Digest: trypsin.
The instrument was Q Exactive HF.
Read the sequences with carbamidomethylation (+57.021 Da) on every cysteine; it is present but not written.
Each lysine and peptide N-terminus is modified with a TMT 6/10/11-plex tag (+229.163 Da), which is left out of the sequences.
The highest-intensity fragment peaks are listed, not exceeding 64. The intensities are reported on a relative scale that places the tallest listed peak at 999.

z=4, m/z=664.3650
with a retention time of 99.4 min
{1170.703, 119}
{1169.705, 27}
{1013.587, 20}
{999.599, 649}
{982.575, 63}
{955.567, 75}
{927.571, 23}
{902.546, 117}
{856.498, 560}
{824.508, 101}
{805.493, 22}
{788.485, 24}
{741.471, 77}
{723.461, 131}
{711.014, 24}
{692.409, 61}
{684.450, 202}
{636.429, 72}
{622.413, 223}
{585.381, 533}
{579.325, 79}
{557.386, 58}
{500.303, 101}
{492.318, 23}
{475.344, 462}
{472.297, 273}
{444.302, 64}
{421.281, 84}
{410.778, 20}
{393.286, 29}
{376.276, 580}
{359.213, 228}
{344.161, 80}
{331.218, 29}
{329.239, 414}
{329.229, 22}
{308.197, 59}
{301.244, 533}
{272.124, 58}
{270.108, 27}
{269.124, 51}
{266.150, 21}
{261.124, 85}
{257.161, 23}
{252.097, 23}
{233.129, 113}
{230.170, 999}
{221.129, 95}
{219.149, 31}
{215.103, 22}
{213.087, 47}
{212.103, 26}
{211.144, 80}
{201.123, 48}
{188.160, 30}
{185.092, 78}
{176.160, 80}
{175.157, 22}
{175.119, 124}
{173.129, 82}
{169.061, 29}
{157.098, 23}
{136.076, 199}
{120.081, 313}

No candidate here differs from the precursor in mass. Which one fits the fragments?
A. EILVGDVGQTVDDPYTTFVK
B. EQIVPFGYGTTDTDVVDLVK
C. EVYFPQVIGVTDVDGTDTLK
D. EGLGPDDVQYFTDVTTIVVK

A, peptide EILVGDVGQTVDDPYTTFVK.

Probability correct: 0.99
Fragment annotation: {"tag ion": 230.17, "y1": 376.28, "b6": 856.50, "b3": 585.38, "y2": 475.34, "immonium F": 120.08, "b2": 472.30, "b1": 359.21, "y3": 622.41, "b4": 684.45, "immonium Y": 136.08, "y4": 723.46, "int. PY-CO": 233.13, "y5": 824.51, "int. PY": 261.12, "int. TV-CO": 173.13, "int. DP-CO": 185.09, "b5": 741.47, "b7": 955.57, "a2": 444.30, "a3": 557.39, "int. VGD": 272.12, "int. TV": 201.12, "int. DP": 213.09, "a1": 331.22, "int. VG": 157.10, "a7": 927.57, "int. DV": 215.10}
Likely interfering peptide: VPPLIASFVR, charge 2, m/z 664.42; its peaks: y1 175.12, y5 579.33, b4 636.43, y6 692.41, y7 805.49, y8 902.55, y9 999.60